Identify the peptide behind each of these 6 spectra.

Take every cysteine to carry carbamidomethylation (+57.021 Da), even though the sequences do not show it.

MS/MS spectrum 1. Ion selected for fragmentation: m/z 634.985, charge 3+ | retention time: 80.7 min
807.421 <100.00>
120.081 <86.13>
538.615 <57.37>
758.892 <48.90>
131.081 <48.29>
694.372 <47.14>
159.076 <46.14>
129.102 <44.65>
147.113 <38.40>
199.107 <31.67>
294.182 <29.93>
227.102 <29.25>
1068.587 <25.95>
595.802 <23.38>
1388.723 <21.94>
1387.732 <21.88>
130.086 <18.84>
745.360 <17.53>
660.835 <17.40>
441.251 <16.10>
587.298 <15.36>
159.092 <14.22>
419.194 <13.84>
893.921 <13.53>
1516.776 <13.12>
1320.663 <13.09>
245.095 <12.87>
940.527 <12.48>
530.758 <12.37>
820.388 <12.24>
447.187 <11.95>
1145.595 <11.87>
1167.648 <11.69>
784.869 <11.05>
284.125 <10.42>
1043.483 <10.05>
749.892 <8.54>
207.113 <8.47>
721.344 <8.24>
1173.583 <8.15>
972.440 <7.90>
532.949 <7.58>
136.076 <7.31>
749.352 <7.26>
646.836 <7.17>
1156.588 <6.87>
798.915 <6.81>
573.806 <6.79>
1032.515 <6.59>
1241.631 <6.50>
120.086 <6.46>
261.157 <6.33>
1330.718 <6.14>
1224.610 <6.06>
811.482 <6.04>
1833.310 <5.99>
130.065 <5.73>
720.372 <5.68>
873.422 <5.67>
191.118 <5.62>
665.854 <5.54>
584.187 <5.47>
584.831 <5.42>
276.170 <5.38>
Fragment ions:
147.113 → y1 +K
294.182 → y2 +F
441.251 → y3 +F
811.482 → y6 +RTI
940.527 → y7 +E
1068.587 → y8 +Q
1167.648 → y9 +V
1330.718 → y10 +Y
665.854 → y10++
1387.732 → y11 +G
694.372 → y11++
1516.776 → y12 +E
758.892 → y12++
807.421 → y13++ +P
538.615 → y13+++
159.076 → b2 +SA
129.102 → y1-H2O
130.086 → y1-NH3
276.170 → y2-H2O
749.892 → y12-H2O++
798.915 → y13-NH3++
131.081 → a2
199.107 → internal PE-CO
227.102 → internal PE
284.125 → internal PEG
447.187 → internal PEGY
120.081 → imm(F)
136.076 → imm(Y)
Assignment: SAMPEGYVQERTIFFK
Probability correct: 0.99
Formula: C87H131N21O25S
Protein's organism: Aequorea victoria

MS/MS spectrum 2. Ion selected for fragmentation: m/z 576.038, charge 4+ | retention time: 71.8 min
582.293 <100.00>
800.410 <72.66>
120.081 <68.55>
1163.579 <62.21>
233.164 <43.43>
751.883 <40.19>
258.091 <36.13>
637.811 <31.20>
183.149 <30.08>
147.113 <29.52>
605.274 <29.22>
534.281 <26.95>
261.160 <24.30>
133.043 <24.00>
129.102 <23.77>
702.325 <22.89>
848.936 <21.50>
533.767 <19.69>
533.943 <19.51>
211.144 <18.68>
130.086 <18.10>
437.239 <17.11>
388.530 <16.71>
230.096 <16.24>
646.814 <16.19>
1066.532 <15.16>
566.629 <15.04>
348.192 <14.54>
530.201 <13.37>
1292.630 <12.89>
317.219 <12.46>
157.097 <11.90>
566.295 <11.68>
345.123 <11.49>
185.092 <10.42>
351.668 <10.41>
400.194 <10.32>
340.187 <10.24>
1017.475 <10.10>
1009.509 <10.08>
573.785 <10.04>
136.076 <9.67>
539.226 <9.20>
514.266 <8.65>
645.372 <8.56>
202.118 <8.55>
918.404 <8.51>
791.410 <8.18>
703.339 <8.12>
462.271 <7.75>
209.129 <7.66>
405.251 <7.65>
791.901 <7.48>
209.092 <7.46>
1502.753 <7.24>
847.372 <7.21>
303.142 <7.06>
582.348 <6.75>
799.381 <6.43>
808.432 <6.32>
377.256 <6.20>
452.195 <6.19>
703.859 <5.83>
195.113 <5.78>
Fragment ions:
147.113 → y1 +K
317.219 → y3 +AV
645.372 → y6 +GRD
808.432 → y7 +Y
1066.532 → y10 +GSN
533.767 → y10++
1163.579 → y11 +P
582.293 → y11++
388.530 → y11+++
646.814 → y12++ +E
1502.753 → y14 +PI
751.883 → y14++
800.410 → y15++ +P
533.943 → y15+++
848.936 → y16++ +P
566.295 → y16+++
261.160 → b2 +FL
348.192 → b3 +S
605.274 → b5 +PC
702.325 → b6 +P
799.381 → b7 +P
1009.509 → b9 +PI
1292.630 → b12 +EPG
129.102 → y1-H2O
130.086 → y1-NH3
791.410 → y7-NH3
573.785 → y11-NH3++
637.811 → y12-H2O++
791.901 → y15-NH3++
233.164 → a2
157.097 → internal SP-CO
183.149 → internal PI-CO
185.092 → internal SP
195.113 → internal PP
211.144 → internal PI
230.096 → internal PC-CO
258.091 → internal PC
340.187 → internal PIE
345.123 → internal SPC
400.194 → internal GRDA
405.251 → internal PPPI
437.239 → internal PPIE
452.195 → internal PCPP
120.081 → imm(F)
133.043 → imm(C(cam))
136.076 → imm(Y)
534.281 → y15+++ 13C
566.629 → y16+++ 13C
Assignment: FLSPCPPPIEPGSNYGRDAVK
Probability correct: 0.99
Formula: C103H157N27O31S
Protein's organism: Trichoplusia ni

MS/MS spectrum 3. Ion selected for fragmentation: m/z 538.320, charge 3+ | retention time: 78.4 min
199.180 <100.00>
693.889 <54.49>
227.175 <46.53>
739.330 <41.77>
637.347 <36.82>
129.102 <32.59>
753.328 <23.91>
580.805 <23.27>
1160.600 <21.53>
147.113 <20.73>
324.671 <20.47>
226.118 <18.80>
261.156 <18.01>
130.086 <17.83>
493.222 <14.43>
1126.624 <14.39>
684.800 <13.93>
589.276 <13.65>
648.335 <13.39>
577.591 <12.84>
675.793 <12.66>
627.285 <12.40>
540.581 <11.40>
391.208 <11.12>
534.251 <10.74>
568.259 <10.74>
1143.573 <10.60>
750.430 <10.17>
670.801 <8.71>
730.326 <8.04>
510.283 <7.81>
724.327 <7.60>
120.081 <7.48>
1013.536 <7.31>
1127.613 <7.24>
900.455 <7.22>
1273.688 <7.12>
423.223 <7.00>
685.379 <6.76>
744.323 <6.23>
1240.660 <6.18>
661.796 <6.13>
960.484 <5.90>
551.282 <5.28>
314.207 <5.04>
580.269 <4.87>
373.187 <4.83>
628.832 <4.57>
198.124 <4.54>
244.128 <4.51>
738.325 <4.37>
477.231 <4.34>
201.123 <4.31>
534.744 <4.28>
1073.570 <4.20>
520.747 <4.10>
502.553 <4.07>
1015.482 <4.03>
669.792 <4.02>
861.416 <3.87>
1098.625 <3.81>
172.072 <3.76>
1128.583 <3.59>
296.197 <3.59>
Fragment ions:
147.113 → y1 +K
261.156 → y2 +N
477.231 → y4 +SE
861.416 → y7 +RNN
960.484 → y8 +V
1073.570 → y9 +L
1160.600 → y10 +S
580.805 → y10++
1273.688 → y11 +L
637.347 → y11++
693.889 → y12++ +I
750.430 → y13++ +I
227.175 → b2 +II
129.102 → y1-H2O
130.086 → y1-NH3
244.128 → y2-NH3
1143.573 → y10-NH3
628.832 → y11-NH3++
685.379 → y12-NH3++
199.180 → a2
201.123 → internal LS
296.197 → internal ILS-H2O
314.207 → internal ILS
Assignment: IIILSLVRNNSENK
Probability correct: 0.99
Formula: C70H125N21O22
Protein's organism: Trichoplusia ni

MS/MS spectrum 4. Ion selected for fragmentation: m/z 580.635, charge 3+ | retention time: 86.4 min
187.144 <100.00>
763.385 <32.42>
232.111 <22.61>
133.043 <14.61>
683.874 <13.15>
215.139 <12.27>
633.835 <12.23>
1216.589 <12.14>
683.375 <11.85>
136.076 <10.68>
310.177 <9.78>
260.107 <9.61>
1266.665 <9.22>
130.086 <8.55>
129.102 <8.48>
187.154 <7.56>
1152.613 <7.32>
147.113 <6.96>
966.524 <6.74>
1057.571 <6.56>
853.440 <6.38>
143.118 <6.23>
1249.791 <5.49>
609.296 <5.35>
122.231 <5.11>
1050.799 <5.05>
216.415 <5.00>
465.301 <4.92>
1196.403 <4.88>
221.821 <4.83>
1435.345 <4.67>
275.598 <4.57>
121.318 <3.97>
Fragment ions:
147.113 → y1 +K
310.177 → y2 +Y
853.440 → y6
966.524 → y7 +L
1152.613 → y9 +SV
1266.665 → y10 +N
633.835 → y10++
683.375 → y11++ +V
763.385 → y12++ +C
215.139 → b2 +TL
129.102 → y1-H2O
130.086 → y1-NH3
187.144 → a2
232.111 → internal CV-CO
260.107 → internal CV
133.043 → imm(C(cam))
136.076 → imm(Y)
683.874 → y11++ 13C
Assignment: TLCVNSVLRCLNYK
Probability correct: 0.99
Formula: C74H126N22O22S2
Protein's organism: Trichoplusia ni

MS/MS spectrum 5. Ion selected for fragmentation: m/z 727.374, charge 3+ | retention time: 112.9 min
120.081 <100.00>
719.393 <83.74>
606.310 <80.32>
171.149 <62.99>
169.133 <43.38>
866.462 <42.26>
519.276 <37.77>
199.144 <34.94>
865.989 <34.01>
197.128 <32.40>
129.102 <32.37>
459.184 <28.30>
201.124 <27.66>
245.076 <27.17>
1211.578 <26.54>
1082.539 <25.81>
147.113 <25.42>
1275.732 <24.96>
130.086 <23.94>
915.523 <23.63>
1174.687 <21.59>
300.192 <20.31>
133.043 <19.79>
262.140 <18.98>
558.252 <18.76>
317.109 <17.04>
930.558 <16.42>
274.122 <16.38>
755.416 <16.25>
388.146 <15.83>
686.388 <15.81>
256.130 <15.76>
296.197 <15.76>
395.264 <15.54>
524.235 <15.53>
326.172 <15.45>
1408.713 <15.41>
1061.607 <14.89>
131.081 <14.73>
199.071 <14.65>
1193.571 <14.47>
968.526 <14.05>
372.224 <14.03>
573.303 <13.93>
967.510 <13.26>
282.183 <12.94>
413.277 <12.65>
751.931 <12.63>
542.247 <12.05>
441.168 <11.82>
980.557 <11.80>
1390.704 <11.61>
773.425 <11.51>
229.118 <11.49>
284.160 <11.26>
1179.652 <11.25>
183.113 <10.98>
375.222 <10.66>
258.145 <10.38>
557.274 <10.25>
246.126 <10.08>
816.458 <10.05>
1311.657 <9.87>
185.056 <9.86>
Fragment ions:
147.113 → y1 +K
262.140 → y2 +D
375.222 → y3 +L
519.276 → y5 +GS
606.310 → y6 +S
719.393 → y7 +L
866.462 → y8 +F
967.510 → y9 +T
1082.539 → y10 +D
1211.578 → y11 +E
199.144 → b2 +VV
300.192 → b3 +T
413.277 → b4 +L
573.303 → b5 +C
686.388 → b6 +L
773.425 → b7 +S
129.102 → y1-H2O
130.086 → y1-NH3
1193.571 → y11-H2O
282.183 → b3-H2O
395.264 → b4-H2O
755.416 → b7-H2O
171.149 → a2
169.133 → internal PV-CO
183.113 → internal VT-H2O
197.128 → internal PV
201.124 → internal VT
229.118 → internal VE
245.076 → internal ED
246.126 → internal LC-CO
258.145 → internal LSG
274.122 → internal LC
284.160 → internal SPV
326.172 → internal PVE
542.247 → internal PVEDT
120.081 → imm(F)
133.043 → imm(C(cam))
Assignment: VVTLCLSPVEDTFLSGSLDK
Probability correct: 0.99
Formula: C96H158N22O33S
Protein's organism: Trichoplusia ni

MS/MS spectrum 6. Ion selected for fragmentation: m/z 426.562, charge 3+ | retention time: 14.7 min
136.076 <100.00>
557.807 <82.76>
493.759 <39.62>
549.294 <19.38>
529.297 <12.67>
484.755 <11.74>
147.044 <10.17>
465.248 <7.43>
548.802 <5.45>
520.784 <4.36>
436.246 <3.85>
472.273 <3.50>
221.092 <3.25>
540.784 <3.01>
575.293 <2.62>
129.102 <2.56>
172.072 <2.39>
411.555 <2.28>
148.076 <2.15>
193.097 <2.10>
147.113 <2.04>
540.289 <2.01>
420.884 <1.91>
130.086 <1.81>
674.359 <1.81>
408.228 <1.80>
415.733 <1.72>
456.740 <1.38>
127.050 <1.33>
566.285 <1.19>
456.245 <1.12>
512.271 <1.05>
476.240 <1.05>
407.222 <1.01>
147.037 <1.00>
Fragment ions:
147.113 → y1 +K
674.359 → y5
415.733 → y6++ +R
472.273 → y7++ +L
529.297 → y8++ +N
557.807 → y9++ +G
221.092 → b2 +YG
566.285 → b9++
129.102 → y1-H2O
130.086 → y1-NH3
407.222 → y6-NH3++
520.784 → y8-NH3++
548.802 → y9-H2O++
549.294 → y9-NH3++
193.097 → a2
420.884 → prec-NH3+++
172.072 → internal GN
136.076 → imm(Y)
Assignment: YGNLRQQRDK
Probability correct: 0.99
Formula: C53H88N20O17
Protein's organism: Trichoplusia ni

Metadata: Sampled organism(s): Trichoplusia ni. Sample conditions: strain: High Five cells; material: purified recombinant human UBR4/KCMF1/CALM1 complex with copurified insect proteins; extract: HisTrap affinity and size-exclusion purification. The protease used was trypsin. The spectra come from Orbitrap Exploris 480, and fragmentation was by HCD.